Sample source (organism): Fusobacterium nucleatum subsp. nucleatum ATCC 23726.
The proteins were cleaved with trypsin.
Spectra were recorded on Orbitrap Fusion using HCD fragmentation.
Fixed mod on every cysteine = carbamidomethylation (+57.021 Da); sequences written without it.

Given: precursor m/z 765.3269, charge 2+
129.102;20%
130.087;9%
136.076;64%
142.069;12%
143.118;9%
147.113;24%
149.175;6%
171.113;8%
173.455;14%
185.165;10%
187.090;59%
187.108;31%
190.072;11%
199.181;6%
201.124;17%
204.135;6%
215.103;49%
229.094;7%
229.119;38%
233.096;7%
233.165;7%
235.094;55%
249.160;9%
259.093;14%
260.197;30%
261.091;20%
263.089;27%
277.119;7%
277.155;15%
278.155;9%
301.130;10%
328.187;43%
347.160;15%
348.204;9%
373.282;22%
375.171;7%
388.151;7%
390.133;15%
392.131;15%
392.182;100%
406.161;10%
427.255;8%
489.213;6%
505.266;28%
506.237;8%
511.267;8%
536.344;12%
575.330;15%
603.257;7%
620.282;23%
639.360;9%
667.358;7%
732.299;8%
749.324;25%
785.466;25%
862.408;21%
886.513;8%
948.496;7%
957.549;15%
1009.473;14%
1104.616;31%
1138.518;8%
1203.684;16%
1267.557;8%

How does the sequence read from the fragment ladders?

Precursor record: m/z 765.3269 | charge 2+ | neutral mass 1528.639 Da.

y ions read from the C-terminal end; the starting point is water plus a proton (19.018):
y1 147.113: +128.095 = K
y2 278.155: +131.042 = M
y4 506.237: +228.082 = a gap (could be M + P, or N + N, in either order)
y5 620.282: +114.045 = N
y6 749.324: +129.042 = E
y7 862.408: +113.084 = L/I
y8 1009.473: +147.065 = F
y9 1138.518: +129.045 = E
y10 1267.557: +129.039 = E
Subtract the last y ion from the whole peptide (MH+): 262.09 = a gap (could be D + F, or M + M, in either order)

The b series is read from the N-terminus and starts from a proton (1.007):
b2 263.089: +262.082 = a gap (could be D + F, or D + M(+15.99), or M + M, in either order)
b3 392.131: +129.042 = E

Partial sequence: <262.082>EEFLEN<228.082>MK. L stands for leucine or isoleucine, which have the same mass.

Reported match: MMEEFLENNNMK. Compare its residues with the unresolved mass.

262.082: MM, 262.081 by calculation
228.082: NN, 228.086 by calculation
The peptide's calculated mass is 1528.636 Da.

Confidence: very high, 99%
What each peak is:
mz,ion
129.102,y1-H2O
130.087,y1-NH3
147.113,y1
235.094,a2
263.089,b2
278.155,y2
375.171,y6^2
388.151,internal EEF-H2O
390.133,internal MEE
392.131,b3
406.161,internal EEF
489.213,y4-NH3
506.237,y4
603.257,y5-NH3
620.282,y5
732.299,y6-NH3
749.324,y6
862.408,y7
1009.473,y8
1138.518,y9
1267.557,y10
Likely also present: DVIVFATPLHYKK, 2+, precursor 765.94. Ions: b2 215.103, b3 328.187, b4 427.255, y4 575.330, y6 785.466, y7 886.513, y8 957.549, y9 1104.616, y10 1203.684